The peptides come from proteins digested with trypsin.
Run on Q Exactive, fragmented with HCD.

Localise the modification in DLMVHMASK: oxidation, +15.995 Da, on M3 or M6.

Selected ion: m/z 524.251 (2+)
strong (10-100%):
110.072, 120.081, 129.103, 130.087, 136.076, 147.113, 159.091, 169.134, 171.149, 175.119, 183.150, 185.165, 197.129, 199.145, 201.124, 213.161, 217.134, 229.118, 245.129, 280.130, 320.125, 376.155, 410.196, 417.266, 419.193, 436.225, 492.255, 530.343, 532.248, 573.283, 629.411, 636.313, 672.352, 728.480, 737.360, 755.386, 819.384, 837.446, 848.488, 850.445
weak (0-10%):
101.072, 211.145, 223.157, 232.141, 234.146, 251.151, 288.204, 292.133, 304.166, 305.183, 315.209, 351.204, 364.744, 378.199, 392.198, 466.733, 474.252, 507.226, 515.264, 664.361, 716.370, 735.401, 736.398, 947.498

The site is M3, and the peptide is written DLM(ox)VHMASK. Judged by y4 at 436.225, y5 at 573.283 and y6 at 672.352, the fit is to M3 and not to M6.

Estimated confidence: 0.99
Peak annotations:
| m/z | ion |
|---|---|
| 110.072 | imm H |
| 129.103 | y1-H2O |
| 130.087 | y1-NH3 |
| 147.113 | y1 |
| 201.124 | a2 |
| 229.118 | b2 |
| 234.146 | y2 |
| 305.183 | y3 |
| 376.155 | b3 |
| 378.199 | y7-CH4SO 2+ |
| 410.196 | y7 2+ |
| 419.193 | y4-NH3 |
| 436.225 | y4 |
| 466.733 | y8 2+ |
| 492.255 | precursor-CH4SO 2+ |
| 573.283 | y5 |
| 672.352 | y6 |
| 755.386 | y7-CH4SO |
| 819.384 | y7 |